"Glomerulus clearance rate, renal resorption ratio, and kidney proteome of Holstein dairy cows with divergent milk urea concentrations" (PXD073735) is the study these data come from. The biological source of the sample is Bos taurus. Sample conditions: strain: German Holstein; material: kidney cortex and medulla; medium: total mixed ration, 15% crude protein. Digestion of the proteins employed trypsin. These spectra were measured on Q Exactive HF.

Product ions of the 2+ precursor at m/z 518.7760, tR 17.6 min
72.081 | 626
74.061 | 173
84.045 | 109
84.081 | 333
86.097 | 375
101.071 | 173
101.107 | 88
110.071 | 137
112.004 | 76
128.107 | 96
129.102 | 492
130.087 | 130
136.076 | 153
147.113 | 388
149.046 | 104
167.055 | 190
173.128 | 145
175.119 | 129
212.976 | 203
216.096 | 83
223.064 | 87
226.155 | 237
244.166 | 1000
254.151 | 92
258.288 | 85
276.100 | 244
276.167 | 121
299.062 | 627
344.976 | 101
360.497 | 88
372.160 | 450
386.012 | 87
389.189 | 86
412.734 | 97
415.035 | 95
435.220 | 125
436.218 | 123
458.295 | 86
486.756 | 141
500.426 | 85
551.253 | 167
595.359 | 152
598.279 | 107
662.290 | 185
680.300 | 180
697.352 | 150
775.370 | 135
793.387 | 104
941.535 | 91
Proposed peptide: (pyro)-QTTQHTLPK, probability 0.99
Formula: C45H73N13O15
Mass error: +2.4 ppm
Explained intensity: 48%
Bond coverage: 6 of 8
Organism: Bos taurus
Precursor neutral mass: 1035.537 Da
Stretches of unproven order: Q1-T2, T3-Q4
Interpreted peaks: 147.113 = y1; 244.166 = y2; 458.295 = y4; 595.359 = y5; 412.734 = y7++; 680.300 = b6; 793.387 = b7; 129.102 = y1-H2O; 130.087 = y1-NH3; 226.155 = y2-H2O; 662.290 = b6-H2O; 775.370 = b7-H2O; 84.045 = a1; 74.061 = Imm-T; 84.081 = Imm-K-NH3; 86.097 = Imm-L/I; 101.071 = Imm-Q; 101.107 = Imm-K; 110.071 = Imm-H